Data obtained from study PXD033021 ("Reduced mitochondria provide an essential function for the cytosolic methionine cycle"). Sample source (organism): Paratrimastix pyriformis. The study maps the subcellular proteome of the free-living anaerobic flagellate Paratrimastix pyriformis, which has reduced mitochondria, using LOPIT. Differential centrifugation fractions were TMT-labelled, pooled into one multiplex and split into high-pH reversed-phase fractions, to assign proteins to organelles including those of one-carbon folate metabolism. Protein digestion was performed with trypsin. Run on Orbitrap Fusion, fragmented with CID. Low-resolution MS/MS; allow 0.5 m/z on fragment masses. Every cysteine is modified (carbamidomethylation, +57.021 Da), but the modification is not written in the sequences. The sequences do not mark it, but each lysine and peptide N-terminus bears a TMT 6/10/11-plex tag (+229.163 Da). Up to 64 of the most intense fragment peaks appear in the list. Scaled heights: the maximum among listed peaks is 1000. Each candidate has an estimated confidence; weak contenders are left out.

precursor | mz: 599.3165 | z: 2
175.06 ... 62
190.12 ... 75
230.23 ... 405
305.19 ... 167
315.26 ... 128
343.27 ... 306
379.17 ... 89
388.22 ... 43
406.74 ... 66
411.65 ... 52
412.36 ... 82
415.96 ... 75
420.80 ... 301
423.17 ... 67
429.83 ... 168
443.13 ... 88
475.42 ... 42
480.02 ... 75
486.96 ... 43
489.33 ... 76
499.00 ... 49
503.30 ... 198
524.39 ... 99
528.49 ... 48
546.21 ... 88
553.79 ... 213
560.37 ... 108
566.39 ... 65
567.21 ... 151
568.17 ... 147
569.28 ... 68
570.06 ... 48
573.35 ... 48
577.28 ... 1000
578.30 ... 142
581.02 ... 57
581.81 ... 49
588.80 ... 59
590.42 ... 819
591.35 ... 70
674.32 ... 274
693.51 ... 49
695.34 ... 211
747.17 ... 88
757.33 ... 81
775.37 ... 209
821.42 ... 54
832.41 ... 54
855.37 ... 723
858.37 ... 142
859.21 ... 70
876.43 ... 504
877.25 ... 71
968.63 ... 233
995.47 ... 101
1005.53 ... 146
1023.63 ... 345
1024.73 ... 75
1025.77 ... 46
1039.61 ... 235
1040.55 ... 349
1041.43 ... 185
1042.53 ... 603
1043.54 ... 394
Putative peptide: LCGNTTFR
Probability correct: 99%
Next best: n/a
Calculated mass: 1196.6175 Da
Error: +0.8 ppm
Explained intensity: 44%
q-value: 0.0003
Taxon: Paratrimastix pyriformis
Stretches of unproven order: none
Explained peaks: y1 175.06 | y2-17 305.19 | a1 315.26 | b1 343.27 | y3 423.17 | a2 475.42 | b2 503.30 | y4 524.39 | b3 560.37 | precursor-18^2 590.42 | b4 674.32 | y6 695.34 | b5-18 757.33 | b5 775.37 | y7 855.37 | b6-18 858.37 | b6-18 iso1 859.21 | b6 876.43 | b6 iso1 877.25 | a7 995.47 | b7-18 1005.53 | b7 1023.63 | b7 iso1 1024.73